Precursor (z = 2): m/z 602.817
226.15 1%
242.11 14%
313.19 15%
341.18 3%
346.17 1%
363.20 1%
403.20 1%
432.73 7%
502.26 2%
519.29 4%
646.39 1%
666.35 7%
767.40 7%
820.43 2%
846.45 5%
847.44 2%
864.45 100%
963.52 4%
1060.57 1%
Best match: SGPVPTFGVSTR
Confidence: near certain
Modifications: none
Cleavages seen: 7 of 11
Specificity: one end was not made by the enzyme
Assignments:
ion	m/z
y3	363.20
y5	519.29
y6	666.35
y7	767.40
y8	864.45
y8++	432.73
y9	963.52
y10	1060.57
b3	242.11
b4	341.18
y3-NH3	346.17
y5-NH3	502.26
y8-H2O	846.45
y8-NH3	847.44
a4	313.19
internal PTFG	403.20

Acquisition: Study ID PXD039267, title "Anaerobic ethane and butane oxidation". Sample conditions: organism: enrichment culture dominated by Candidatus Alkanivorans nitratireducens; material: enrichment culture cells; treatment: butane and nitrate; time: Phase 1 (nitrate reduction); setting: anaerobic bioreactor. The protease used was trypsin. Mass spectrometer: Q Exactive. Fragmentation method: HCD.